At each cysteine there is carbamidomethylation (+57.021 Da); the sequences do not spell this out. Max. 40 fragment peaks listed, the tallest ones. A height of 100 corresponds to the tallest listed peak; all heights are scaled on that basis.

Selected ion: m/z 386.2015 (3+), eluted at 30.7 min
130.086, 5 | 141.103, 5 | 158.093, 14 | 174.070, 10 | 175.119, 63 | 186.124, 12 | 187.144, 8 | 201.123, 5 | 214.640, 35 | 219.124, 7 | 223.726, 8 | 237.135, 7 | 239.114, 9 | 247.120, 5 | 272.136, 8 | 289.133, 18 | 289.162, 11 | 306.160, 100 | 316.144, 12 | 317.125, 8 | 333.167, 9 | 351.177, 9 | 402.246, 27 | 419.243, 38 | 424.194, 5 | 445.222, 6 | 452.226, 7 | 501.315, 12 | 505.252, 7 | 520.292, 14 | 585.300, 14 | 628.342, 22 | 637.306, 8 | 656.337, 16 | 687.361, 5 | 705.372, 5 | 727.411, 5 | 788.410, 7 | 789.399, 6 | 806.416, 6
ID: NVHTANTLMR (confidence 0.99)
Modifications: none
Chemical formula: C47H81N17O15S
Calculated mass: 1155.5819 Da
Precursor error: +0.7 ppm
Cleavages seen: 6 of 9
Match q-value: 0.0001
Source protein: aldehyde dehydrogenase (NAD(+)) (KK1_046552, A0A151QQW4)
Residues: 468-477
Protein's organism: Cajanus cajan
Measured neutral mass: 1155.583 Da
Order taken from the database: N1-H3, A5-N6
What each peak is:
175.119: y1
306.160: y2
419.243: y3
520.292: y4
705.372: y6
806.416: y7
351.177: b3
452.226: b4
637.306: b6
158.093: y1-NH3
289.133: y2-NH3
687.361: y6-H2O
788.410: y7-H2O
789.399: y7-NH3
333.167: b3-H2O
505.252: b5-H2O
186.124: a2
237.135: internal VH
239.114: internal HT
424.194: internal HTAN

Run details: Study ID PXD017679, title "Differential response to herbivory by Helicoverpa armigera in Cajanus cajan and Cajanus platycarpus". The sample is from Cajanus cajan. The sample: material: leaf. The digestion used trypsin. MS instrument: Q Exactive HF.